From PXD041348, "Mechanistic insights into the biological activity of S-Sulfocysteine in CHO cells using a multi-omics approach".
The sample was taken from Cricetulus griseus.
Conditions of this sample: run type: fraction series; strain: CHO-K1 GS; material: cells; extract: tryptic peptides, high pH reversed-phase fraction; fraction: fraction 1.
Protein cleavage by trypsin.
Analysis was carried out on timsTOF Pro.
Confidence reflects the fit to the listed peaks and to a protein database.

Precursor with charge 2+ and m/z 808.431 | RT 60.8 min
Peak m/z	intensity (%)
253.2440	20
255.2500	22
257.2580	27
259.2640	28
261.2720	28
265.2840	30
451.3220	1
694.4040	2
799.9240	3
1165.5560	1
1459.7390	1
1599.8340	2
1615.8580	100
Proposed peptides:
1) [+304.2071]-QDC[+57.0215]TLNEK[+304.2071] (90%)
Modified residues: a TMTpro tag on the N-terminus, carbamidomethylation on C3 and a TMTpro tag on K8; Formula: C55[13C]14H116N14[15N]4O23S; Explained intensity: 40%; Residues whose order the peaks leave open: Q1-L5, N6-E7
Peak assignments:
| m/z | ion |
|---|---|
| 451.32 | y1+ |
| 694.40 | y3+ |
| 799.92 | p-NH3++ |
| 1165.56 | b7+ |
| 1615.86 | p+ |